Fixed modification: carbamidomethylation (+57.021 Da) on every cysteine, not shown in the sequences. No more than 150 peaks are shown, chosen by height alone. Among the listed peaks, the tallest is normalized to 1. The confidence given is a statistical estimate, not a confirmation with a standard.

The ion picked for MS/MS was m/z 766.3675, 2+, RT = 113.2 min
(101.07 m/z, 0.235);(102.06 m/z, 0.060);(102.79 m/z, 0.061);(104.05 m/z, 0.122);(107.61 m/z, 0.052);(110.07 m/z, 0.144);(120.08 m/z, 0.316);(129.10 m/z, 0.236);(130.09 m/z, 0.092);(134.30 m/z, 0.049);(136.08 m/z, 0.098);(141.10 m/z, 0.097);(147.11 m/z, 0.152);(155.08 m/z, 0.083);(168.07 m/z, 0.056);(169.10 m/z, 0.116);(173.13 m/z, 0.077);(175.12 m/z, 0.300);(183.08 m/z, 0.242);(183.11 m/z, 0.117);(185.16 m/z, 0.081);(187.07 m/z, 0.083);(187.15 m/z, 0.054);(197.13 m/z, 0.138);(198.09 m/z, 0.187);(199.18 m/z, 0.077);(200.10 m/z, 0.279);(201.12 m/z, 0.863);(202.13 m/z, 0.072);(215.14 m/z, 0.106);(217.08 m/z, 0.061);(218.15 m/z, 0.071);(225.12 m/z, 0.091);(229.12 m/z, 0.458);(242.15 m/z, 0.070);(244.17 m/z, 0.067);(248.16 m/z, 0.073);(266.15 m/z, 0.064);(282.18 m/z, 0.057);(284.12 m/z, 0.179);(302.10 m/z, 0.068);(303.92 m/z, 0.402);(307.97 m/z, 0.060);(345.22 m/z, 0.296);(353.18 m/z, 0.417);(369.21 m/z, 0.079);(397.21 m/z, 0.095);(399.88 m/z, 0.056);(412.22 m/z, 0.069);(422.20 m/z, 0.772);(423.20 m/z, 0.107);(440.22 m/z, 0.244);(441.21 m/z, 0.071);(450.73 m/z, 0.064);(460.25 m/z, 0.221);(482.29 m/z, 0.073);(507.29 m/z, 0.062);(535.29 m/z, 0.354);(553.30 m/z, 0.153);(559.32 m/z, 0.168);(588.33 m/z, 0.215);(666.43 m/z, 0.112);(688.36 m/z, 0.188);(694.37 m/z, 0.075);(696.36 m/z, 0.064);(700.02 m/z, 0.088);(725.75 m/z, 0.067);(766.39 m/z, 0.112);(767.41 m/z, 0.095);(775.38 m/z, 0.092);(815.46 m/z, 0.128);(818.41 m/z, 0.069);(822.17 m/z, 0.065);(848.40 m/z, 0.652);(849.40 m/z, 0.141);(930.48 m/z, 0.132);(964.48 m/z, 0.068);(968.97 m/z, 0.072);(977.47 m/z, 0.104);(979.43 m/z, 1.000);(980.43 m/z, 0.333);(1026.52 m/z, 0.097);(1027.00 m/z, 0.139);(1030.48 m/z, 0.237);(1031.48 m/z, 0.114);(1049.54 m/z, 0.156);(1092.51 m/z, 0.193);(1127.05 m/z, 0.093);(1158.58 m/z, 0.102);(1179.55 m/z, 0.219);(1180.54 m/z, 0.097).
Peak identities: 175.12: y1 +R, 345.22: y3 +GL, 460.25: y4 +D, 559.32: y5 +V, 688.36: y6 +E, 848.40: y7 +C, 979.43: y8 +M, 1092.51: y9 +L, 1179.55: y10 +S, 225.12: b2 +(pyro)-QI, 353.18: b3 +Q, 440.22: b4 +S, 553.30: b5 +L, 422.20: b4-18, 535.29: b5-18, 197.13: a2, 101.07: immonium Q, 102.06: immonium E, 104.05: immonium M, 423.20: b4-18 isotope, 849.40: y7 isotope, 980.43: y8 isotope, 1180.54: y10 isotope
Ranking:
  (pyro)-QIQSLMCEVDGLR (99%)
Chemical formula: C63H106N18O22S2
Protein match: Peripherin (Prph, G3X981)
Taxon: Mus musculus
Measured neutral mass: 1530.720 Da
Order taken from the database: Q1-I2, G11-L12

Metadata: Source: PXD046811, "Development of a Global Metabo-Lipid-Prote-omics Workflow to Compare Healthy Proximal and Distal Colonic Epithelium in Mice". The sample was taken from Mus musculus. Recorded for this sample: genotype: wild type; health: healthy. The protease used was trypsin. The mass spectrometer used was Q Exactive HF-X, with HCD as the fragmentation method.